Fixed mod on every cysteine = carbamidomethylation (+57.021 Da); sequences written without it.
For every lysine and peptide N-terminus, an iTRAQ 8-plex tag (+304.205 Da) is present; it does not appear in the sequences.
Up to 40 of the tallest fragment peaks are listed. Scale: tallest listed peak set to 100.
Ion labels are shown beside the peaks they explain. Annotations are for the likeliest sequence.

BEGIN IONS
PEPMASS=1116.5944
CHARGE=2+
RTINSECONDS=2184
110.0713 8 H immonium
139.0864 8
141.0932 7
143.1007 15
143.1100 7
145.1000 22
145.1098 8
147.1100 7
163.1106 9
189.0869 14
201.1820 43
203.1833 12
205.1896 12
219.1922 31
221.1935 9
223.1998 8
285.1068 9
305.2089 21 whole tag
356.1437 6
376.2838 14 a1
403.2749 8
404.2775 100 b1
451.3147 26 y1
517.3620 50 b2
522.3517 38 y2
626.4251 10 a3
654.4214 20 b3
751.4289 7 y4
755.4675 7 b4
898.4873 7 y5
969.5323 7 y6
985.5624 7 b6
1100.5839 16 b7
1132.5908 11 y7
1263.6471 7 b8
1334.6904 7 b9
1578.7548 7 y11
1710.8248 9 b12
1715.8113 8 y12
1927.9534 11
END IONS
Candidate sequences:
- VIHTTEDYAFNDAK | 0.99
Elemental formula: C86[13C]14H154N24[15N]2O31
Mass error: +2.6 ppm
Observed mass: 2231.174 Da
Residues whose order the peaks leave open: T5-E6, N11-D12

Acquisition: Taxon: Penaeus vannamei. Sample details: material: hepatopancreas; treatment: white spot syndrome virus infection; time: 12 h post infection. For digestion, trypsin was used. Acquired on Q Exactive HF.